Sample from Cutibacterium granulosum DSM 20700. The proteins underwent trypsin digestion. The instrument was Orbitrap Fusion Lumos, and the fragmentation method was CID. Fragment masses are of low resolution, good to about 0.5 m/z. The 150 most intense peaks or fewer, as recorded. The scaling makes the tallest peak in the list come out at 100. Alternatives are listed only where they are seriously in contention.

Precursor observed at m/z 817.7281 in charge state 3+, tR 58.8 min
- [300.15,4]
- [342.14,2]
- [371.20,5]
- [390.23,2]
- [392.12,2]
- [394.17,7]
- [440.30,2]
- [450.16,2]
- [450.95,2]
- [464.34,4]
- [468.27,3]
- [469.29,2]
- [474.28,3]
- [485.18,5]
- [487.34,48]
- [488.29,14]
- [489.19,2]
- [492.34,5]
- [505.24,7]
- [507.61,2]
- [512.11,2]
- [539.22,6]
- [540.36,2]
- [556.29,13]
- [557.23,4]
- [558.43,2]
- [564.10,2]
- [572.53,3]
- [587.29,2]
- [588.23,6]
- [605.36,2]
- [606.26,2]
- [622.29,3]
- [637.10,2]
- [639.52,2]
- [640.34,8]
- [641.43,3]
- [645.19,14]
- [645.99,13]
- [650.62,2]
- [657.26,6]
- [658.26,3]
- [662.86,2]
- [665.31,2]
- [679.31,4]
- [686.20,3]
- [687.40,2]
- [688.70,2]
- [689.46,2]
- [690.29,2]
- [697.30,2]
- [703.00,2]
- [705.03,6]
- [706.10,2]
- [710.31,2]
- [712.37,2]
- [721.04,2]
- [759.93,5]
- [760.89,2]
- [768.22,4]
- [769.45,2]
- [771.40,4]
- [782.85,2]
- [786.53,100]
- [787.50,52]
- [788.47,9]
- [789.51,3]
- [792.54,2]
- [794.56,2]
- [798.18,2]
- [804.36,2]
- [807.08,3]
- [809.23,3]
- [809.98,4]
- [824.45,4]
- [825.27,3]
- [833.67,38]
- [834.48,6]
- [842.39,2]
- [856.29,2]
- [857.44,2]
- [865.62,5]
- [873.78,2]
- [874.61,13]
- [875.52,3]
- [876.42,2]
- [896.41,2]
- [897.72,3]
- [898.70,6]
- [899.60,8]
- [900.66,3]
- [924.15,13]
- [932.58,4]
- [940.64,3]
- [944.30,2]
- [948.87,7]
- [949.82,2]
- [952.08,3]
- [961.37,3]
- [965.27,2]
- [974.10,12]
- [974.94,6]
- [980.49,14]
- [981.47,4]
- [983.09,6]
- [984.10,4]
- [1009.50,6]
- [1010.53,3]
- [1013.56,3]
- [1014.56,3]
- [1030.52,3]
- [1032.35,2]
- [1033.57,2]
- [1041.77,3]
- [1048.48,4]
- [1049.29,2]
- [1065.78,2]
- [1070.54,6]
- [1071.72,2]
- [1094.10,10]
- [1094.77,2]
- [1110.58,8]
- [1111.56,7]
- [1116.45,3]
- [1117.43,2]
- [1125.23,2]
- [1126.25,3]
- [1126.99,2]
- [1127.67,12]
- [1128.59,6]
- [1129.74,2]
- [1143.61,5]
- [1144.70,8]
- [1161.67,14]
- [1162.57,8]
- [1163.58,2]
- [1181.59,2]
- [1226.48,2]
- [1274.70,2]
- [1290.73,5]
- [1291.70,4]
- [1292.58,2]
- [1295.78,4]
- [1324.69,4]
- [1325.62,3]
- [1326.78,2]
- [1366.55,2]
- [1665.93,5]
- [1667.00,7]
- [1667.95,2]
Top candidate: AEVANATGC[Carbamidomethyl]SSIYGGNLPTTPWGK (0.99)
Modified residues: carbamidomethylation on C9 | Mass error: +3.6 ppm | Backbone bonds with an ion: 13 of 23 | Observed mass: 2450.162 Da | Order not shown by the fragments: A1-E2, N5-A6, T7-C9, P21-K24
Annotated peaks:
487.34  y4
689.46  y6
786.53  y7
899.60  y8
1013.56  y9
1127.67  y11
1290.73  y12
1126.25  y22^2
300.15  b3
371.20  b4
556.29  b6
874.61  b9
1048.48  b11
1161.67  b12
1324.69  b13
1665.93  b17
833.67  b17^2
983.09  b20^2
1110.58  y11-17
468.27  b5-17
640.34  b7-17
1030.52  b11-18
974.10  b20-18^2
488.29  y4 isotope
557.23  b6 isotope
641.43  b7-17 isotope
787.50  y7 isotope
875.52  b9 isotope
900.66  y8 isotope
1049.29  b11 isotope
1128.59  y11 isotope
1162.57  b12 isotope
1291.70  y12 isotope
1325.62  b13 isotope